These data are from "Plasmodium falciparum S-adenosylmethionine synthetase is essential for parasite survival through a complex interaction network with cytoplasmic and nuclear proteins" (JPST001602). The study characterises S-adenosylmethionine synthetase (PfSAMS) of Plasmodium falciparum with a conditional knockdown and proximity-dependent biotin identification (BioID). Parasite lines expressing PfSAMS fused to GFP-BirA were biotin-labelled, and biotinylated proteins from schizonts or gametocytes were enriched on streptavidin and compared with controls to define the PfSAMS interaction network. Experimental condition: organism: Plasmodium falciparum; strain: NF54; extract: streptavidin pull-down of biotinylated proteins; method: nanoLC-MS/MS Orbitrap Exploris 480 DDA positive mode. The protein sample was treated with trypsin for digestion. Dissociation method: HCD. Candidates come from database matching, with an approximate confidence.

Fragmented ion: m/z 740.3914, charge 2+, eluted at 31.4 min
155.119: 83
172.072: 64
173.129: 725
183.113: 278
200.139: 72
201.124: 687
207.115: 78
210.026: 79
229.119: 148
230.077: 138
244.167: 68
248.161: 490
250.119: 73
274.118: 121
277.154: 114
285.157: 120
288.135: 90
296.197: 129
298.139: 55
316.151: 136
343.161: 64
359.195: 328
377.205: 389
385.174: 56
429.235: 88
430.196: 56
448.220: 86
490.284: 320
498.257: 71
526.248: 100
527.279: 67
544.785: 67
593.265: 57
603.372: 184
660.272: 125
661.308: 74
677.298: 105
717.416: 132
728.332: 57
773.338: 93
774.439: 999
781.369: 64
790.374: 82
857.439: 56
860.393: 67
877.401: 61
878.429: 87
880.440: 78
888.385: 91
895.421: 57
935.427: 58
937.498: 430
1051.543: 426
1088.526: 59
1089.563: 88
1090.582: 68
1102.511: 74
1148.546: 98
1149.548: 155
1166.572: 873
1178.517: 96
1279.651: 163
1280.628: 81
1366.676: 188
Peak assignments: 172.072 int(GN), 173.129 a2, 183.113 b2-H2O, 201.124 b2, 229.119 int(ID), 230.077 int(DN), 248.161 y2, 285.157 int(GNL), 296.197 b3-H2O, 298.139 int(SID-H2O), 316.151 int(SID), 343.161 int(IDN), 359.195 y3-H2O, 377.205 y3, 429.235 b4, 430.196 int(SIDN), 448.220 int(YGNL), 490.284 y4, 526.248 b5-NH3, 603.372 y5, 717.416 y6, 774.439 y7, 877.401 b8, 937.498 y8, 1051.543 y9, 1148.546 y10-H2O, 1149.548 y10-NH3, 1166.572 y10, 1279.651 y11, 1366.676 y12
Proposed sequence: LSIDNYGNLIETK
Confidence: near certain, 99%
Other contenders: n/a
Modified residues: none | Error: +4.4 ppm | Precursor neutral mass: 1478.768 Da